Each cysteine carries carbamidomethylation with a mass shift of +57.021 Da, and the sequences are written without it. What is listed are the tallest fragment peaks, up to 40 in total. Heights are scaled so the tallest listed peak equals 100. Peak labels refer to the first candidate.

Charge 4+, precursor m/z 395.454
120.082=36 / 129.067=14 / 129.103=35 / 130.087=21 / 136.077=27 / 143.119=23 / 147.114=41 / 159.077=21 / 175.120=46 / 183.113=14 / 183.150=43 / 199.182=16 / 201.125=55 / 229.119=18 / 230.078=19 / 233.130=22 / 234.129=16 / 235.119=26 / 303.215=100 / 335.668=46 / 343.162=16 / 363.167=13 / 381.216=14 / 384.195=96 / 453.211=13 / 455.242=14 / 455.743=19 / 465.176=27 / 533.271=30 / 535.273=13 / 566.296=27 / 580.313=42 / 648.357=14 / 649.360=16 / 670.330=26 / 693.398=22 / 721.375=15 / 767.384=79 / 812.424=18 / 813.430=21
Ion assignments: 175.120 is y1+; 303.215 is y2+; 533.271 is y4+; 670.330 is y5+; 335.668 is y5++; 767.384 is y6+; 384.195 is y6++; 129.067 is b2+; 812.424 is b9+; 453.211 is b6-H2O+; 566.296 is b7-H2O+; 201.125 is internal LD-CO; 229.119 is internal LD; 230.078 is internal DGG; 235.119 is internal PH; 343.162 is internal LDGG; 465.176 is internal PHS(fo)D
Best match: GALDGGLDIPHS(fo)DKR
Match confidence: 0.40

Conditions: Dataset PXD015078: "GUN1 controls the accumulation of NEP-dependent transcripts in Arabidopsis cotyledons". Sample organism: Arabidopsis thaliana. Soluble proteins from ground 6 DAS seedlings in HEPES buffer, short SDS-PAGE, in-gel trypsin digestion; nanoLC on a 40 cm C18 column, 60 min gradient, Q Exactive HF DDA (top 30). Conditions of this sample: strain: Col-0; genotype: wild type; material: seedlings (cotyledons); treatment: lincomycin; time: 6 days after sowing; extract: soluble protein fraction. Digestion enzyme: trypsin.